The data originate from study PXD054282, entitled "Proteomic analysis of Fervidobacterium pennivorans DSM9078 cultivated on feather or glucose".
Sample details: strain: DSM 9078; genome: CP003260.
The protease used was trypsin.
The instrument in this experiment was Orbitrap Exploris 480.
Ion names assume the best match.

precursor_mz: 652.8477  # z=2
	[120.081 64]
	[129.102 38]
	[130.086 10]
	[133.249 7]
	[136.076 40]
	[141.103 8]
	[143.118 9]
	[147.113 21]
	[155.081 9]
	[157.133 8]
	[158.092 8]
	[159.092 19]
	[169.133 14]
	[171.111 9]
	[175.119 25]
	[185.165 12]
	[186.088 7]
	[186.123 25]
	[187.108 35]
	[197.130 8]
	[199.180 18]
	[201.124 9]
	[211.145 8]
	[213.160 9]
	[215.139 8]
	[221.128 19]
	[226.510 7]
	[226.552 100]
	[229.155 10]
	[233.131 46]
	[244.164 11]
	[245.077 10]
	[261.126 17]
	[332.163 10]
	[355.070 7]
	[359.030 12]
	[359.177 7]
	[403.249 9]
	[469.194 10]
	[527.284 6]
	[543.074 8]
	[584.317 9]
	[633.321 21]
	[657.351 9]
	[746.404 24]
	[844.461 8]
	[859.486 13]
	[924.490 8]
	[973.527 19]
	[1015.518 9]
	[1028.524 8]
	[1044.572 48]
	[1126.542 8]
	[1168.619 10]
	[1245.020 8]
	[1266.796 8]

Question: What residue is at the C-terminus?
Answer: R (arginine).

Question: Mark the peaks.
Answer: y1 175.119, y5 633.321, y6 746.404, y7 859.486, y8 973.527, y9 1044.572, b2 261.126, b3 332.163, y1-NH3 158.092, b2-CH4SO 197.130, a2 233.131

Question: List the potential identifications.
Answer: M(+15.99)IANILSEIER
Estimated probability: 99%

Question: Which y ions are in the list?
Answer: y1, y5, y6, y7, y8 and y9.

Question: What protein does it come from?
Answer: DNA ligase (ligA, H9UB41), residues 487 to 497.

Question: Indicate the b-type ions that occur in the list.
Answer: b2 and b3.